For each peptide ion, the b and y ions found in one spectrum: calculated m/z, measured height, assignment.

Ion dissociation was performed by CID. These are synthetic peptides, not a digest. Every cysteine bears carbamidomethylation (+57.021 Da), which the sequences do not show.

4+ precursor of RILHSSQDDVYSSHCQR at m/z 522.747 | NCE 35
152.092|28 (y2²⁺), 174.117|41 (b4³⁺), 175.119|447 (y1), 203.127|71 (b5³⁺), 229.771|92 (y5³⁺)
232.108|136 (y3²⁺), 232.138|136 (b6³⁺), 260.671|4753 (b4²⁺), 270.192|982 (b2), 300.637|3503 (y4²⁺)
303.178|1099 (y2), 304.187|3257 (b5²⁺), 313.136|221 (y7³⁺), 313.167|221 (b8³⁺), 344.153|1586 (y5²⁺)
346.159|188 (y8³⁺), 347.703|1027 (b6²⁺), 351.509|112 (b9³⁺), 383.277|5073 (b3), 384.501|1326 (y9³⁺)
384.532|1326 (b10³⁺), 387.669|3628 (y6²⁺), 411.733|1632 (b7²⁺), 422.844|515 (y10³⁺), 438.886|175 (b11³⁺)
463.208|6869 (y3), 465.530|1423 (y11³⁺), 469.201|7670 (y7²⁺), 469.246|7670 (b8²⁺), 494.541|854 (y12³⁺)
496.907|900 (b13³⁺), 518.735|182 (y8²⁺), 520.335|53 (b4), 523.551|25 (y13³⁺), 526.760|3435 (b9²⁺)
542.594|595 (b14³⁺), 569.238|711 (y14³⁺), 576.249|9999 (y9²⁺), 576.294|9999 (b10²⁺), 595.937|773 (b15³⁺)
600.267|4318 (y4), 607.367|1236 (b5), 633.762|8334 (y10²⁺), 644.627|608 (y16³⁺), 657.826|2712 (b11²⁺)
687.299|3459 (y5), 694.399|725 (b6), 697.791|5366 (y11²⁺), 701.341|1036 (b12²⁺), 741.307|5873 (y12²⁺)
744.857|406 (b13²⁺), 774.331|5253 (y6), 784.823|6201 (y13²⁺), 813.387|84 (b14²⁺), 822.458|80 (b7)
853.353|211 (y14²⁺), 937.394|1761 (y7), 937.485|1761 (b8), 957.432|29 (b16²⁺), 966.437|15 (y16²⁺)
1036.463|203 (y8), 1052.512|253 (b9), 1151.490|296 (y9), 1151.580|296 (b10), 1266.517|81 (y10)
1394.575|21 (y11)

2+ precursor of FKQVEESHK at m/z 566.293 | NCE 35
276.171|5737 (b2), 364.682|684 (y6²⁺), 371.204|2719 (y3), 404.229|5190 (b3), 492.759|5209 (y8²⁺)
493.241|5209 (b8²⁺), 500.246|2561 (y4), 503.298|3520 (b4), 629.289|1161 (y5), 632.340|4018 (b5)
728.357|8310 (y6), 761.383|7504 (b6), 848.415|678 (b7), 856.416|9999 (y7), 985.474|2968 (b8)

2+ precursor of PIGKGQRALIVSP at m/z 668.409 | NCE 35
203.103|179 (y2), 211.144|116 (b2), 268.166|58 (b3), 291.174|1 (b6²⁺), 302.171|52 (y3)
369.224|20 (b7²⁺), 378.242|8 (y7²⁺), 396.261|148 (b4), 404.743|38 (b8²⁺), 415.255|88 (y4)
442.272|11 (y8²⁺), 453.282|76 (b5), 461.285|403 (b9²⁺), 517.827|1063 (b10²⁺), 528.339|18 (y5)
534.830|48 (y10²⁺), 563.341|269 (y11²⁺), 567.361|6323 (b11²⁺), 581.341|69 (b6), 599.376|23 (y6)
610.877|9999 (b12²⁺), 619.883|401 (y12²⁺), 737.442|123 (b7), 755.477|77 (y7), 808.479|119 (b8)
883.536|55 (y8), 921.563|619 (b9), 940.557|489 (y9), 1034.647|702 (b10), 1068.652|38 (y10)
1125.674|226 (y11), 1133.715|914 (b11), 1220.747|138 (b12), 1238.758|11 (y12)

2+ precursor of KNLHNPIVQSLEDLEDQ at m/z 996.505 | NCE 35
356.229|79 (b3), 391.146|135 (y3), 493.288|646 (b4), 504.230|404 (y4), 566.317|201 (b10²⁺)
607.331|1673 (b5), 619.257|320 (y5), 622.859|119 (b11²⁺), 687.380|757 (b12²⁺), 704.384|142 (b6)
744.894|1055 (b13²⁺), 748.300|348 (y6), 801.436|1822 (b14²⁺), 817.468|2362 (b7), 861.384|451 (y7)
865.957|3740 (b15²⁺), 875.436|122 (y15²⁺), 916.536|3757 (b8), 923.471|9999 (b16²⁺), 932.458|612 (y16²⁺)
948.416|971 (y8), 1044.595|2131 (b9), 1076.474|1350 (y9), 1131.627|744 (b10), 1175.543|854 (y10)
1244.711|1422 (b11), 1288.627|73 (y11), 1373.754|1354 (b12), 1385.679|1948 (y12), 1488.781|1233 (b13)
1499.722|538 (y13), 1601.865|575 (b14), 1636.781|202 (y14), 1730.907|132 (b15), 1749.865|114 (y15)
1845.934|88 (b16), 1863.908|37 (y16)